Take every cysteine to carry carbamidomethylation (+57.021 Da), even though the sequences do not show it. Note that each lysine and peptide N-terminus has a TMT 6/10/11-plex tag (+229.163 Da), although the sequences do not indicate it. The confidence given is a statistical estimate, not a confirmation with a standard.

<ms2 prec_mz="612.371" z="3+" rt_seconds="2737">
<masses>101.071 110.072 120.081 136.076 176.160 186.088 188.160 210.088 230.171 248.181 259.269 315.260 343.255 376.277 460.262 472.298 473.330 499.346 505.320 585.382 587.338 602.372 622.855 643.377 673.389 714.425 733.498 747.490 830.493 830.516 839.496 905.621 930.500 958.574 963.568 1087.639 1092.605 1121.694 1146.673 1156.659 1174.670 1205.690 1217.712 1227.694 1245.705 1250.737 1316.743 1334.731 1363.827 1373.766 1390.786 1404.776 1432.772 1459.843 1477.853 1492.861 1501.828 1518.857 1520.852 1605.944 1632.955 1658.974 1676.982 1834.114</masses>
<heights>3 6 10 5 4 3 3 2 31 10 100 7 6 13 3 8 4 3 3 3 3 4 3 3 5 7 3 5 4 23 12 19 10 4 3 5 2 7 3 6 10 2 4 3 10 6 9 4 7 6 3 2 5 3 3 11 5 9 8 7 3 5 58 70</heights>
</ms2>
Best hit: IEIETDTAKK 0.90
Modified residues: only the fixed ones
Theoretical neutral mass: 1834.1020 Da
Explained intensity: 22%
From protein: Putative lipid kinase BmrU (bmrU, P39074)
Species: Bacillus subtilis
Measured neutral mass: 1834.091 Da
Peak annotations:
| m/z | ion |
|---|---|
| 230.17 | tag ion |
| 315.26 | a1 |
| 343.26 | b1 |
| 376.28 | y1 |
| 472.30 | b2 |
| 585.38 | b3 |
| 714.43 | b4 |
| 905.62 | y4 |
| 930.50 | b6 |
| 1121.69 | y6 |
| 1250.74 | y7 |
| 1363.83 | y8 |
| 1459.84 | b9 |
| 1492.86 | y9 |

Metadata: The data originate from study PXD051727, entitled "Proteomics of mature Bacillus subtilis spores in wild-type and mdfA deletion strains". The biological material was derived from Bacillus subtilis PY79. Conditions of this sample: strain: PY79; material: mature spores; extract: high pH reversed-phase peptide fraction; fraction: 4. Proteolytic enzyme: trypsin. Instrument for these spectra: Orbitrap Fusion.